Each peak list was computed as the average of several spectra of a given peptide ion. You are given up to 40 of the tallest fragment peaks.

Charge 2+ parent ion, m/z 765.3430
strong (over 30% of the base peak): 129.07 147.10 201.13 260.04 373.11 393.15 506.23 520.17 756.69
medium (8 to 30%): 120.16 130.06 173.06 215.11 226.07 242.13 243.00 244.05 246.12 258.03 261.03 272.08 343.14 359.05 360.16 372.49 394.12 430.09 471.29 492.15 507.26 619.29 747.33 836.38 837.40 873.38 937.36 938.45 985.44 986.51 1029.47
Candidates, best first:
  AENDYTAAVM(ox)SDVK (confidence 0.90)
Mods: oxidation on M10
Elemental formula: C63H100N16O26S
Calculated mass: 1528.6715 Da
Explained intensity: 29%
Order not shown by the fragments: A1-E2, N3-D4, A7-D12
Assignments: 129.07: y1-H2O+, 147.10: y1+, 756.69: parent-H2O++, 201.13: b2+, 246.12: y2+, 343.14: y3-H2O+, 937.36: y9+, 173.06: a2+, 836.38: y8+, 430.09: b4+, 938.45: y9+ isotope, 747.33: y7-H2O+ or b7-H2O+

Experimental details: Source species: Zea mays. These are HCD spectra. Fragment tolerance: 0.5 m/z.